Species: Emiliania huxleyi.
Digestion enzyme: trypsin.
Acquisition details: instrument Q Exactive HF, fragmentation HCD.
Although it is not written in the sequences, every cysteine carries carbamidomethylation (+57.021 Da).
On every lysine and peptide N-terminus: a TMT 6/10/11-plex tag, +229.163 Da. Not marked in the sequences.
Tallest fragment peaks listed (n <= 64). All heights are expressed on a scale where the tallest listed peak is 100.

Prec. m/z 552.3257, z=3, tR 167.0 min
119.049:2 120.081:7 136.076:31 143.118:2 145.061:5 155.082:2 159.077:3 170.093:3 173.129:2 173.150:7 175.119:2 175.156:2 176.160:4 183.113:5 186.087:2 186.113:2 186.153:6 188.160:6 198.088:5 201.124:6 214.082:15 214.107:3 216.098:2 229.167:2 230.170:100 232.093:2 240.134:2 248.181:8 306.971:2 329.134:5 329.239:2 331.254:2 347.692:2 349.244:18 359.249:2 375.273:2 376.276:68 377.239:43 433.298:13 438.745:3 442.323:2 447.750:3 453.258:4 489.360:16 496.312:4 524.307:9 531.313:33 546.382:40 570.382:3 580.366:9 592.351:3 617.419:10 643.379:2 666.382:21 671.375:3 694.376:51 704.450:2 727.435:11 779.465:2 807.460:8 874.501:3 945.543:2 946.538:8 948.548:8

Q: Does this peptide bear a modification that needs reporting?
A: No modification to report.

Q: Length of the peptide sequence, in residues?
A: Peptide length = 12 residues.

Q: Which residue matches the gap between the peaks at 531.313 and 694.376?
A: Peak-to-peak difference 163.063; matches tyrosine (Y), residue mass 163.063.

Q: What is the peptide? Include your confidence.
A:
1. FPGYLSGSAGLK: 0.99

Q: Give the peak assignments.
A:
y1	376.276
y2	489.360
y3	546.382
y4	617.419
y5	704.450
b1	377.239
b3	531.313
b4	694.376
b5	807.460
y1-NH3	359.249
a1	349.244
a4	666.382
a5	779.465
SG internal	145.061
PG internal	155.082
SA internal	159.077
LS-CO internal	173.129
LS-H2O internal	183.113
GSA-H2O internal	198.088
LS internal	201.124
SGS-H2O internal	214.082
GSA internal	216.098
SGS internal	232.093
imm. F	120.081
imm. Y	136.076
tag ion	230.170